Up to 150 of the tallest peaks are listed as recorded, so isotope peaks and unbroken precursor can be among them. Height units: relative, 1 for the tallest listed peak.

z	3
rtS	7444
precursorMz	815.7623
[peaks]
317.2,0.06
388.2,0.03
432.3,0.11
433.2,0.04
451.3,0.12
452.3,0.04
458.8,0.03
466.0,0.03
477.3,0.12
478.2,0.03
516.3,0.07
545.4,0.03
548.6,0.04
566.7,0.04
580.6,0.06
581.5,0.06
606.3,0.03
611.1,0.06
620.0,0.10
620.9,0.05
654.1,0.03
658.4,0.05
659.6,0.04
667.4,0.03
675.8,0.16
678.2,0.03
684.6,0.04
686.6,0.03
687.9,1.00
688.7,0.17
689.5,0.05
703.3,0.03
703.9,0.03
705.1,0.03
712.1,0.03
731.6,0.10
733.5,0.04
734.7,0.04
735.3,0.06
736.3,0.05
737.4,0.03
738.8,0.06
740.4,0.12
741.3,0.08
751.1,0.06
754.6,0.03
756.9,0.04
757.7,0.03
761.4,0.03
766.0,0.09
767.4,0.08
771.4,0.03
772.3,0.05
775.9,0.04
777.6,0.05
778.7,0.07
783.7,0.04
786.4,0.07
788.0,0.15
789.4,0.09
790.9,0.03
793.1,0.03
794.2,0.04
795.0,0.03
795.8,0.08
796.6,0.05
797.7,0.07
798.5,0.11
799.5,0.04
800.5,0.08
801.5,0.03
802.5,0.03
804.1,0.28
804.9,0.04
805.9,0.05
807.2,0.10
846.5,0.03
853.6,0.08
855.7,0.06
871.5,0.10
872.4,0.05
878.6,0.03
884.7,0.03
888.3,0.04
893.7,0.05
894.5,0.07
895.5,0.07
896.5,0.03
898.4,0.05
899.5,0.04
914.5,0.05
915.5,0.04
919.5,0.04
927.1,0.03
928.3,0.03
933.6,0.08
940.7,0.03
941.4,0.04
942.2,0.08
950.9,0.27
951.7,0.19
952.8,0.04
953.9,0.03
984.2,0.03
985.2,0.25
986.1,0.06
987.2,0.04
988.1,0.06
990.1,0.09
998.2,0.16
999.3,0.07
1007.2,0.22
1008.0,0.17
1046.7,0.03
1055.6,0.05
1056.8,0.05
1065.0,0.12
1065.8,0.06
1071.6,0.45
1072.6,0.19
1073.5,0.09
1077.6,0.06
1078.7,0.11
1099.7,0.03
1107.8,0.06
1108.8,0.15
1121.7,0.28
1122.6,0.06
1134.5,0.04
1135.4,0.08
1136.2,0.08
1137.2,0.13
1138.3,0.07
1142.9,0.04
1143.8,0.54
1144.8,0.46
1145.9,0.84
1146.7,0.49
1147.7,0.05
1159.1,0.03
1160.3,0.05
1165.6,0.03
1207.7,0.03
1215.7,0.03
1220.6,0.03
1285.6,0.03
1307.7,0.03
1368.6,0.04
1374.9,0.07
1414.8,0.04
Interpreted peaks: 451.3 y1, 452.3 y1 M+1, 477.3 b2, 478.2 b2 M+1, 687.9 b10++, 731.6 b11++, 740.4 y3, 788.0 b12++, 871.5 y4, 872.4 y4 M+1, 933.6 b14++, 985.2 y14++, 998.2 b15++, 1071.6 y6, 1072.6 y6 M+1, 1285.6 y8, 1414.8 y9
What it could be:
* [+304.2071]-GDIVARDEVDSLMC[+57.0215]EK[+304.2071]: 0.99
Chemical formula: C90[13C]14H175N23[15N]4O35S2; Matched intensity: 23%; Bond coverage: 9 of 15; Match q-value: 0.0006; Protein's organism: Homo sapiens; Precursor neutral mass: 2444.265 Da; Residues whose order the peaks leave open: G1-D2, I3-D7, V9-D10

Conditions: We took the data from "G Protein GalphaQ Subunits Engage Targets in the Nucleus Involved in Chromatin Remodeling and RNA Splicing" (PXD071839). The sample derives from Homo sapiens. Sample details: strain: HEK293A; material: cells; extract: streptavidin pulldown of biotinylated proteins; multiplexed conditions: Galphaq(Q209L)-TurboID, Galphaq(wild type)-TurboID, TurboID-CaaX control. Digestion enzyme: trypsin. MS2 spectra: CID, acquired on Orbitrap Fusion. Low-resolution MS/MS; allow 0.5 m/z on fragment masses.